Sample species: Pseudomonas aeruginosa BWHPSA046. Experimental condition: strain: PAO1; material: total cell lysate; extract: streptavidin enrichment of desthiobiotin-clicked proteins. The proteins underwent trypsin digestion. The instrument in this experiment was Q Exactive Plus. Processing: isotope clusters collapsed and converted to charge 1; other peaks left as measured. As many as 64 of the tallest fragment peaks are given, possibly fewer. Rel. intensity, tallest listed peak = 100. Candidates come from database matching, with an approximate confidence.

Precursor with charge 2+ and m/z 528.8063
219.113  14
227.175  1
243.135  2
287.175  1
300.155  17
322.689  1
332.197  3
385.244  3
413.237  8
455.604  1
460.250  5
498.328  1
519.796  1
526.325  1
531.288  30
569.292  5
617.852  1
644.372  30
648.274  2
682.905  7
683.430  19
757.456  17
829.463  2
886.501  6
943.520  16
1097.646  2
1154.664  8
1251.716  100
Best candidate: LGELLAD(cam)IR
Est. probability: 70%
Close rivals: n/a
Measured neutral mass: 1055.598 Da
Peaks accounted for: 460.250 [y3], 531.288 [y4], 644.372 [y5], 322.689 [y5^2], 757.456 [y6], 886.501 [y7], 943.520 [y8], 300.155 [b3], 413.237 [b4], 526.325 [b5], 385.244 [a4], 498.328 [a5], 519.796 [p-H2O^2], 227.175 [internal-LL], 243.135 [internal-EL]